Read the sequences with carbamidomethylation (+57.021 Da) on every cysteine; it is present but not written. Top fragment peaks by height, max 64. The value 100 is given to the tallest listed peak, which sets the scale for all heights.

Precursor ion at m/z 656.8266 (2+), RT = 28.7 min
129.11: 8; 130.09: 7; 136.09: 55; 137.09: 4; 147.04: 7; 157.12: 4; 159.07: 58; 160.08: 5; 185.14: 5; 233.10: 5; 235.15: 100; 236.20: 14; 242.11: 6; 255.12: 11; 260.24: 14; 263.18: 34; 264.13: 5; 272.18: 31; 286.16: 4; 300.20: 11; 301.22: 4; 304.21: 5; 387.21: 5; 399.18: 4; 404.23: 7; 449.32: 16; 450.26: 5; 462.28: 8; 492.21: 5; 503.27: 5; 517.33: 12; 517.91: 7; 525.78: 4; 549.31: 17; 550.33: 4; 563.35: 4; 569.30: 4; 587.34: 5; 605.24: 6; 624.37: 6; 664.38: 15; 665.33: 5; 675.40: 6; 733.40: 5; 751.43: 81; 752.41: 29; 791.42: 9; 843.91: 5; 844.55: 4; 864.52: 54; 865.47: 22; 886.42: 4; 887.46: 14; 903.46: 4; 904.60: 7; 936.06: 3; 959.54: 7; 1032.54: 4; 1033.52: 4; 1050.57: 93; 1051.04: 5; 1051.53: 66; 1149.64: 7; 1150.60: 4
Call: YVWLSDSSDLK
Probability: 99%
Lower-ranked matches: -
Molecular formula: C60H89N13O20
Precursor mass error: +3.0 ppm
Share of listed intensity explained: 61%
Bonds covered: 9 of 10
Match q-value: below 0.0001
Organism: Nitrosopumilus maritimus
Order not shown by the fragments: S8-D9
What each peak is: a2 235.15, y9 1050.57, y7 751.43, imm. W 159.07, y8 864.52, b2 263.18, y7 isotope 752.41, y8 isotope 865.47, y5 549.31, b3 449.32, y6 664.38, y2 260.24, y4 462.28, y1-H2O 129.11, y1 147.04, y10 1149.64, y6 isotope 665.33, y7-H2O 733.40, b3 isotope 450.26, y9-NH3 1033.52, y9 2+ 525.78, y10 isotope 1150.60, y5 isotope 550.33, y9-H2O 1032.54

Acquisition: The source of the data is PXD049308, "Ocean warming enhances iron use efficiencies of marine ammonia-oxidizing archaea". Species of origin: Nitrosopumilus maritimus SCM1. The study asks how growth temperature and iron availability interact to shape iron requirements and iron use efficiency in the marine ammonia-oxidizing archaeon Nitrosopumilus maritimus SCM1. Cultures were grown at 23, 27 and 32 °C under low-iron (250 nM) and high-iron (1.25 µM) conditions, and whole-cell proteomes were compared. Protein cleavage by trypsin. Instrument = Orbitrap Fusion. Fragments were measured at unit resolution, so match them within 0.5 m/z.